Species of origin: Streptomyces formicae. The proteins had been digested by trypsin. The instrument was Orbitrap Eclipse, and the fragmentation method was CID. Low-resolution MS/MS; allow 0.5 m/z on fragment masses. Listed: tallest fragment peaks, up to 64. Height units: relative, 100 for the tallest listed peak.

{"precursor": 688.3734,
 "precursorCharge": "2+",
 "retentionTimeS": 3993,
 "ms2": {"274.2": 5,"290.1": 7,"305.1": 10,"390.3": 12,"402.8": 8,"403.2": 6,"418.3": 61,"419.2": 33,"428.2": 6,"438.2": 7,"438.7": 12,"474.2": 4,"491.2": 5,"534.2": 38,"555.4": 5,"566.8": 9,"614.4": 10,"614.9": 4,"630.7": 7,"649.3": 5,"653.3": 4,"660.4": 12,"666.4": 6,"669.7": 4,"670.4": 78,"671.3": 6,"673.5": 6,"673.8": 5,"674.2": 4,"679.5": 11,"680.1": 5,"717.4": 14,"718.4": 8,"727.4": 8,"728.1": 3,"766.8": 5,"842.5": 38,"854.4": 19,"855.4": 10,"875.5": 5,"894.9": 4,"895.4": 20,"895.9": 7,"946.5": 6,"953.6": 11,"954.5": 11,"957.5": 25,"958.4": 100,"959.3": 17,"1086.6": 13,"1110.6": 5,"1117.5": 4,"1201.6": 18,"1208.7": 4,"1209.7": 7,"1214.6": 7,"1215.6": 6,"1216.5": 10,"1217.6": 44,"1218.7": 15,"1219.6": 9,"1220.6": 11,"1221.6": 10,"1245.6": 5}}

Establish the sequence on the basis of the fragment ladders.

The neutral mass of the precursor (m/z 688.3734, 2+) is 1374.732 Da.

y series (read from the C-terminus; start 19.018, water plus a proton):
y2 290.1: +271.1 = maybe D + R; order not shown
y4 534.2: +244.1 = maybe D + E, or F + P, or L/I + M, or M(+15.99) + P; order not shown
y5 649.3: +115.1 = D
y? 958.4: +309.1 = residues left unassigned
MH+ exceeds the last y ion by 417.3, corresponding to L/I with the terminal +304.21

b ions read from the N-terminal end; the starting point is a proton (1.007):
b1 418.3: +417.3 = L/I with the terminal +304.21
b3 614.4: +196.1 = maybe P + V; order not shown
b4 727.4: +113.0 = L/I
b5 842.5: +115.1 = D
b6 957.5: +115.0 = D
b7 1086.6: +129.1 = E
b8 1201.6: +115.0 = D
Step from the last b ion to MH+ less water: 156.1 = R

Combined: (+304.21)-L[196.1]LDDEDR. These steps give only the mass of each gap. I and L are not distinguished.

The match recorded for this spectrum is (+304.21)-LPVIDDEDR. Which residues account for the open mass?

PV weighs 196.121, for the gap of 196.1.
The peptide's calculated mass is 1374.732 Da.

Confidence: 99%
Labelled peaks: [(958.4, "y8"), (418.3, "b1"), (534.2, "y4"), (842.5, "b5"), (957.5, "b6"), (1201.6, "b8"), (959.3, "y8 iso1"), (1086.6, "b7"), (390.3, "a1"), (679.5, "precursor-H2O 2+"), (614.4, "b3"), (727.4, "b4"), (290.1, "y2"), (649.3, "y5")]